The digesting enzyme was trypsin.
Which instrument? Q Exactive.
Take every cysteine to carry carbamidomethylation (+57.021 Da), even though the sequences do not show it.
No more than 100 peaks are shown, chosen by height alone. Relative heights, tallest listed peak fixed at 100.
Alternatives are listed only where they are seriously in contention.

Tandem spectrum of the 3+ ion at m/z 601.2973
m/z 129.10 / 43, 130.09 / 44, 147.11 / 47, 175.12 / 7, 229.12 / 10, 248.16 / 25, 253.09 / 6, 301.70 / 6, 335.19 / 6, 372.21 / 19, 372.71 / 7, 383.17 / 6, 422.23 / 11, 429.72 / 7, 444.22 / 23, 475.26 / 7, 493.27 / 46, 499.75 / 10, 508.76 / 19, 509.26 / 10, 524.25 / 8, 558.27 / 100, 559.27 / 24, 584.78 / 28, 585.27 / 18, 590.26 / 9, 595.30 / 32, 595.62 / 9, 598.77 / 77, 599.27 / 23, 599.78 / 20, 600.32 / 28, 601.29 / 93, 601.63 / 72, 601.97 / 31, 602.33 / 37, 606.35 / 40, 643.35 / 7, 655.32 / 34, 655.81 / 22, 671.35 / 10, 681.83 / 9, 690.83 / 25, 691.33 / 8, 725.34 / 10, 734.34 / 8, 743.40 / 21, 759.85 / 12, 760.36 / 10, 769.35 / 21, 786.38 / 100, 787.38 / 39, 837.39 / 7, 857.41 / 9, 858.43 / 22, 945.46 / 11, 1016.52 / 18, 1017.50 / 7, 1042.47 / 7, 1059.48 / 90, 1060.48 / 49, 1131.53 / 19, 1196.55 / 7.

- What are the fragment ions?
  558.27 b5, 786.38 b7, 601.29 p 3+, 1059.48 b10, 598.77 b11 2+, 601.63 p 3+ 13C, 1060.48 b10 13C, 147.11 y1, 493.27 y5, 130.09 y1-NH3, 129.10 y1-H2O, 606.35 y6, 787.38 b7 13C, 655.32 b12 2+, 595.30 p-H2O 3+, 601.97 p 3+ 13C2, 248.16 y2, 690.83 b13 2+, 559.27 b5 13C, 444.22 b4, 599.27 b11 2+ 13C, 858.43 y8, 743.40 y7, 769.35 b7-NH3, 599.78 b11 2+ 13C2, 508.76 y10 2+, 372.21 y7 2+, 1131.53 y11, 1016.52 y10, 945.46 y9, 422.23 y4, 499.75 y10-H2O 2+, 725.34 b14-H2O 2+, 671.35 b6, 229.12 LD internal, 509.26 y10 2+ 13C, 857.41 b8, 590.26 b11-NH3 2+, 595.62 p-NH3 3+, 681.83 b13-H2O 2+, 691.33 b13 2+ 13C, 734.34 b14 2+, 429.72 y8 2+, 372.71 y7 2+ 13C, 475.26 y5-H2O, 1196.55 b11, 335.19 y3, 253.09 DH internal

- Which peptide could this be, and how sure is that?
  - RSEANLDASDHLASSTK [0.99]

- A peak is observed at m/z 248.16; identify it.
  Identity of m/z 248.16: y2 - the last 2 residues (TK), charge 1+.

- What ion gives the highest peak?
  You are looking at b5 at m/z 558.27, which corresponds to the first 5 residues (RSEAN), charge 1+.

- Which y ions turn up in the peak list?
  y1, y2, y3, y4, y5, y6, y7, y8, y9, y10 and y11.

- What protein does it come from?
  Nudix hydrolase 3 (NUDT3, Q8L831), residues 361 to 377; number of other genes with the same peptide: 2.